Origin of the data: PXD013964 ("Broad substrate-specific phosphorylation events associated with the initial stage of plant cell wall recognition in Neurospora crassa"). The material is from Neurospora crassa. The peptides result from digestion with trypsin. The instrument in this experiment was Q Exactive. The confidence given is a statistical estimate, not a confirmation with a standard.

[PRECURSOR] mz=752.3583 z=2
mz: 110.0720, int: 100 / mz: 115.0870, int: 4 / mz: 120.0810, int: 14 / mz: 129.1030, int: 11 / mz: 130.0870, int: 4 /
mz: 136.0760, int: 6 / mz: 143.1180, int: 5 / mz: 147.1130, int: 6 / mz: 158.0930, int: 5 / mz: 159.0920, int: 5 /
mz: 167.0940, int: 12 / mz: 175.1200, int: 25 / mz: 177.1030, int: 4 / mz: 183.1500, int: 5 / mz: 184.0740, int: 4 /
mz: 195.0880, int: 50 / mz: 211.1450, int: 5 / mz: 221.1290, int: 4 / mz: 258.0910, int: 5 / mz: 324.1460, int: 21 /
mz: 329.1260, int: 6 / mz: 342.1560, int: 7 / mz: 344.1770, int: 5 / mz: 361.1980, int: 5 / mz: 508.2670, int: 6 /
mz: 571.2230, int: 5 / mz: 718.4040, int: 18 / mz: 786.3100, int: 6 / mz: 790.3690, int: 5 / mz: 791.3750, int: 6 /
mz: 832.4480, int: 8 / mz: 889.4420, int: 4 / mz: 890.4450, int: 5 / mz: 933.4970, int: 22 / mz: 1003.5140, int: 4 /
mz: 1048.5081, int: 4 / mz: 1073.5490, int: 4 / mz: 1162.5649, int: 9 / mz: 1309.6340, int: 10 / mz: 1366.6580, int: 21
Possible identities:
1. HGFNDTNPIFWR: 0.99
Modified residues: none | Calculated monoisotopic mass: 1502.7055 Da | Bonds covered: 9 of 11 | Neutral mass: 1502.702 Da
Fragment annotation:
110.07: immonium H
120.08: immonium F
158.09: y1-17
159.09: immonium W
167.09: a2
175.12: y1
183.15: internal PI-28
195.09: b2
211.15: internal PI
324.15: b3-18
342.16: b3
361.20: y2
508.27: y3
571.22: b5
718.40: y5
786.31: b7
832.45: y6
933.50: y7
1162.56: y9
1309.63: y10
1366.66: y11